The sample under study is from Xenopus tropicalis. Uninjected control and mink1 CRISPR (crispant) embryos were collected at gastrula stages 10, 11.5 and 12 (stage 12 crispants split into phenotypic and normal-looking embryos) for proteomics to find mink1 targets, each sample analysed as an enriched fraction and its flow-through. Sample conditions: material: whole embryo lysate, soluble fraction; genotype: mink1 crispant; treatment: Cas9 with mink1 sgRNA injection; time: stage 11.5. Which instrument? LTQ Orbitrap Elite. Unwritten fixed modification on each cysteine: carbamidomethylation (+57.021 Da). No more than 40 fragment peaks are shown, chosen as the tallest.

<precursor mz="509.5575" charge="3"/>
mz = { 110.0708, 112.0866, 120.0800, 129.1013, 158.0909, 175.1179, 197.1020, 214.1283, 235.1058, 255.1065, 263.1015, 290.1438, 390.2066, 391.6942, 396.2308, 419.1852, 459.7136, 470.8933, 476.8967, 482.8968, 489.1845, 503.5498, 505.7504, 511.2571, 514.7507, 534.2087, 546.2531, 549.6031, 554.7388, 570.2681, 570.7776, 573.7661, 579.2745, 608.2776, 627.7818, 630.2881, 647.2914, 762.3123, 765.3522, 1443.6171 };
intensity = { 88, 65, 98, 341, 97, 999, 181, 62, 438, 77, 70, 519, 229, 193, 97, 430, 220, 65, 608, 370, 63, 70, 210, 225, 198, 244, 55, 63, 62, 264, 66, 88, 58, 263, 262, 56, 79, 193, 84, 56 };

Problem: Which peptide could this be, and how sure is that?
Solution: GRS[+79.9663]IDRDLDEDR, almost certain, 99%

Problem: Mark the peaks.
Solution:
175.1179: y1
476.8967: parent-98^3+
290.1438: y2
419.1852: y3
570.2681: b10-98^2+
608.2776: y10-98^2+
627.7818: b11-98^2+
534.2087: y4
511.2571: b5-98
459.7136: y7^2+
505.7504: b9-98^2+
762.3123: y6
391.6942: b7-98^2+
197.1020: b2-17
158.0909: y1-17
396.2308: b4-98
573.7661: y9^2+
647.2914: y5
503.5498: parent-18^3+
570.7776: b10-98^2+ isotope
112.0866: R-17 immonium
214.1283: b2
554.7388: b9^2+

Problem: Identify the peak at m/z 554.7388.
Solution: At m/z 554.7388 the ion is b9^2+, which denotes the first 9 residues (GRSIDRDLD), charge 2+.

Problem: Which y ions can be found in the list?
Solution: y1, y2, y3, y4, y5, y6, y7 and y9.

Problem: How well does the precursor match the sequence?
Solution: Theoretical m/z = 509.5580, thus error = -1.0 ppm.